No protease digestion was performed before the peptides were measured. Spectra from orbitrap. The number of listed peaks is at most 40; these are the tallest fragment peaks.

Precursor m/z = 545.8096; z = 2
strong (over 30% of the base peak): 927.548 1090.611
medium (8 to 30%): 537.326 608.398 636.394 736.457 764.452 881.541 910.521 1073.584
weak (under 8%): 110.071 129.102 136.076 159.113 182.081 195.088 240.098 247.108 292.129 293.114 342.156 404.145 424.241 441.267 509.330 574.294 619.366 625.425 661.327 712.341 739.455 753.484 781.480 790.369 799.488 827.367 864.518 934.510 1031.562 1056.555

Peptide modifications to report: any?
None to report.

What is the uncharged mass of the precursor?
Neutral mass = 2 × (m/z − 1.00728) = 1089.605 Da.

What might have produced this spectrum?
RQRIVQQY - 0.99

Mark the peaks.
136.076 is Y immonium; 182.081 is y(1); 292.129 is y(2)-H2O; 293.114 is y(2)-NH3; 424.241 is b(3)-NH3; 441.267 is b(3); 537.326 is b(4)-NH3; 636.394 is b(5)-NH3; 753.484 is a(6); 764.452 is b(6)-NH3; 781.480 is b(6); 934.510 is y(7); 1090.611 is precursor

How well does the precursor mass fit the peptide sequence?
The calculated value is m/z 545.8094, and the resulting error is +0.3 ppm.

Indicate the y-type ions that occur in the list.
y1 and y7.

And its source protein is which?
AP-1 complex-associated regulatory protein (AP1AR, Q63HQ0), residues 130 to 137.

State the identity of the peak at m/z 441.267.
The ion at m/z 441.267 is b(3), corresponding to the first 3 residues (RQR), charge 1+.